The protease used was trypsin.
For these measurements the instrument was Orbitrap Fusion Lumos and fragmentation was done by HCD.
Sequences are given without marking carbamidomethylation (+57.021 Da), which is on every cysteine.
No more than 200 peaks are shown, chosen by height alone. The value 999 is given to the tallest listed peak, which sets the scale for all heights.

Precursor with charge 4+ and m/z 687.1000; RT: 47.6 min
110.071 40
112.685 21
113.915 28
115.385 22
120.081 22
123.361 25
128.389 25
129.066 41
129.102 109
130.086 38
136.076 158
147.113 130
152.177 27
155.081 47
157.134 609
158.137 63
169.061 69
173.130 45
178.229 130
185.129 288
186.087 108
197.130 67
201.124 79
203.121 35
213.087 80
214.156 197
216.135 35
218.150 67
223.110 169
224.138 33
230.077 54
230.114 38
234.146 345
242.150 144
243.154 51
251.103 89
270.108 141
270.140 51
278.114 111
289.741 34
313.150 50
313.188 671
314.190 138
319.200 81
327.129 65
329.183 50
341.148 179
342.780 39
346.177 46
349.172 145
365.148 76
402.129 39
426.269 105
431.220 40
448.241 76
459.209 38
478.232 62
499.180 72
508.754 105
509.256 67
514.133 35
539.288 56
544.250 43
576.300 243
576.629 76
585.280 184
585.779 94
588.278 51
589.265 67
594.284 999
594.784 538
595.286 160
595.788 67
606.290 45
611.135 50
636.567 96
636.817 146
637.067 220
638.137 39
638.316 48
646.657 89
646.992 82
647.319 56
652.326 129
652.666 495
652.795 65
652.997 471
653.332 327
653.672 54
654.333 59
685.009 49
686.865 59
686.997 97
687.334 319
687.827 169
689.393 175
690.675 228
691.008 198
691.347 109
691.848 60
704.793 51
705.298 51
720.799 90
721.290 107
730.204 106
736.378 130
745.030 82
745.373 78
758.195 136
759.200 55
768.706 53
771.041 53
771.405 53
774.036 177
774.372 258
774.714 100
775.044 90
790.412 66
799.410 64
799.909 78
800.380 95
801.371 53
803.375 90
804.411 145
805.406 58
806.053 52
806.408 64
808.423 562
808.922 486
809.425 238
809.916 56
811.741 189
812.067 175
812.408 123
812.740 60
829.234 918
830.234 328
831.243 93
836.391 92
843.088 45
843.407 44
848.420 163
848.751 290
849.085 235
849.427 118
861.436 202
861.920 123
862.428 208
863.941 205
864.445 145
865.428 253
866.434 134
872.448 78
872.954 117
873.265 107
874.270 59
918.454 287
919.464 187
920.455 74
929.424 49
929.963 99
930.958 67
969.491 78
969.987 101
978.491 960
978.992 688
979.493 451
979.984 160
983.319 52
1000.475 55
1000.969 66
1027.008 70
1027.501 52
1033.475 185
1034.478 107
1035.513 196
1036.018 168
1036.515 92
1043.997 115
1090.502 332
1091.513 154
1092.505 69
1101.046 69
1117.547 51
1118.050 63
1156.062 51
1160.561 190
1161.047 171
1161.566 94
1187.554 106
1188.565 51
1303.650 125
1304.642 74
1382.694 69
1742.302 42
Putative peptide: AIQISYNPDQPSKPNNIESATKN[Deamidated]SK (98%)
Modified residues: deamidation on N23
Molecular formula: C117H189N33O43
Precursor mass error: +3.3 ppm
Bonds covered: 15 of 24
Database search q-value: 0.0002
Order taken from the database: A1-I2, P11-K13, P14-I17, S19-K22
Peak annotations: y1-H2O (129.102); y1-NH3 (130.086); immonium Y (136.076); y1 (147.113); a2 (157.134); a2 isotope (158.137); internal-IS-CO (173.130); b2 (185.129); internal-IS (201.124); internal-PD (213.087); internal-IQ-CO (214.156); y2-H2O (216.135); internal-SY-CO (223.110); y2 (234.146); internal-IQ (242.150); internal-IQ isotope (243.154); internal-SY (251.103); internal-YN (278.114); internal-QPS (313.150); b3 (313.188); b3 isotope (314.190); internal-NPD (327.129); internal-QIS (329.183); internal-PDQ (341.148); y3 (349.172); internal-SYN (365.148); b4 (426.269); internal-ISYN (478.232); y15+++ (539.288); y12++ (652.326); y18+++ (652.666); y18+++ isotope (652.997); y18+++ 2nd isotope (653.332); y18+++ 3rd isotope (653.672); y19+++ (690.675); y19+++ isotope (691.008); y19+++ 2nd isotope (691.347); y7 (736.378); y20+++ (745.030); y21+++ (774.036); y21+++ isotope (774.372); b7 (790.412); y15-H2O++ (799.410); y15-NH3++ (799.909); y15++ (808.423); y15++ isotope (808.922); y15++ 2nd isotope (809.425); y22+++ (811.741); y16-NH3++ (863.941); y16-NH3++ isotope (864.445); y8 (865.428); y8 isotope (866.434); y16++ (872.448); y16++ isotope (872.954); y17++ (929.963); y18-H2O++ (969.491); y18-NH3++ (969.987); y18++ (978.491); y18++ isotope (978.992); y18++ 2nd isotope (979.493); y19-NH3++ (1027.008); y19-NH3++ isotope (1027.501); y19++ (1035.513); y19++ isotope (1036.018); y19++ 2nd isotope (1036.515); y21++ (1160.561); y12 (1303.650)